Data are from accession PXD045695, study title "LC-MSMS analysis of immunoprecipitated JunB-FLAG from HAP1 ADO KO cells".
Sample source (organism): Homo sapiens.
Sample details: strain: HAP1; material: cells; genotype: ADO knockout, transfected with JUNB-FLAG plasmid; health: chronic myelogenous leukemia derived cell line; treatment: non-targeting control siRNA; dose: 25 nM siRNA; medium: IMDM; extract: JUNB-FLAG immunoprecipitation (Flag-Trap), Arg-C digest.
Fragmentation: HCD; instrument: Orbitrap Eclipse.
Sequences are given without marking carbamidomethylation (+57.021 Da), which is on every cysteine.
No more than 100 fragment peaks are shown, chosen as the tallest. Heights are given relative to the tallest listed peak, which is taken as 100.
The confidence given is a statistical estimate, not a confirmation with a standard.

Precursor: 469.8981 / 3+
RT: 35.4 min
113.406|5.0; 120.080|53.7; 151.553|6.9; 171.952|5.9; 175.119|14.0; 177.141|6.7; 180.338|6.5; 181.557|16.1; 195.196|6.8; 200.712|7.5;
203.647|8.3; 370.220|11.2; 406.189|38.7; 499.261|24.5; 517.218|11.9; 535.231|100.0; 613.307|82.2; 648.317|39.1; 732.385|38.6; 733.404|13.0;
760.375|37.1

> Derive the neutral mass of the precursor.
Neutral mass: 1406.672 Da; formula: (m/z − 1.00728) × 3.

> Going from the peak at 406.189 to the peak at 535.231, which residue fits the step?
The match is glutamate (E): gap 129.042, residue mass 129.043.

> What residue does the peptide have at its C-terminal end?
Arginine, written R.

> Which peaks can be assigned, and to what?
175.119 y_1 +R; 406.189 y_3 +AC; 535.231 y_4 +E; 648.317 y_5 +L; 370.220 b_3 +RNV; 499.261 b_4 +E; 613.307 b_5 +N; 760.375 b_6 +F; 517.218 y_4-H2O; 732.385 a_6; 120.080 imm. F

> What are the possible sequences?
RNVENFLEACR
Posterior probability: 0.99
Next best: none in contention

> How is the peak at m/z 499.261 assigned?
m/z 499.261 represents b_4, namely the first 4 residues (RNVE), charge 1+.

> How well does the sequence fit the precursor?
From the calculated m/z, 469.8981, an error of 0.0 ppm follows.